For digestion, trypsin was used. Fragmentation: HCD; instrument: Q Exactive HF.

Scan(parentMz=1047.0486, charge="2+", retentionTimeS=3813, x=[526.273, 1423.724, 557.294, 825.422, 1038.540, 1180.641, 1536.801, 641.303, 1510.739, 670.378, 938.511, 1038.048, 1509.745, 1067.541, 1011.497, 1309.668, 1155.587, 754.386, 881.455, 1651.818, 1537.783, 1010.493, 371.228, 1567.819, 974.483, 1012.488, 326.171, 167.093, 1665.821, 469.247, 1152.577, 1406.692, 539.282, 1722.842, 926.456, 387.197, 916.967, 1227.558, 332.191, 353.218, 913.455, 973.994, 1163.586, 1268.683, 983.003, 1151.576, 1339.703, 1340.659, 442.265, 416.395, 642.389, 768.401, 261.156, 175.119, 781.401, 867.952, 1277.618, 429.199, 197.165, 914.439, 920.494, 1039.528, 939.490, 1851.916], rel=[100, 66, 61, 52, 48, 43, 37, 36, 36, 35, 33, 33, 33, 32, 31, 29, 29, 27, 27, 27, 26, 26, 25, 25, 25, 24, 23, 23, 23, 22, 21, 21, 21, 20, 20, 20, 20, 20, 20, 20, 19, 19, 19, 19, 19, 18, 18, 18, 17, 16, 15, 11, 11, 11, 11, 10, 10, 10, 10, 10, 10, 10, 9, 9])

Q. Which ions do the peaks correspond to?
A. 261.16 y2 | 332.19 y3 | 526.27 y4 | 641.30 y5 | 754.39 y6 | 825.42 y7 | 938.51 y8 | 1067.54 y9 | 1180.64 y10 | 1309.67 y11 | 1423.72 y12 | 1536.80 y13 | 1651.82 y14 | 1722.84 y15 | 1851.92 y16 | 926.46 y16++ | 983.00 y17++ | 371.23 b3 | 442.27 b4 | 557.29 b5 | 670.38 b6 | 913.46 b8 | 1155.59 b10 | 1268.68 b11 | 1339.70 b12 | 1567.82 b14 | 881.46 b15++ | 916.97 b16++ | 973.99 b17++ | 920.49 y8-H2O | 1163.59 y10-NH3 | 1406.69 y12-NH3 | 974.48 y17-NH3++ | 353.22 b3-H2O | 539.28 b5-H2O | 1038.05 precursor-H2O++ | 1038.54 precursor-NH3++ | 429.20 int LEAD

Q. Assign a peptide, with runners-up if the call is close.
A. KLEADINELEIALDH[Carbamidomethyl]ANK, probability 0.90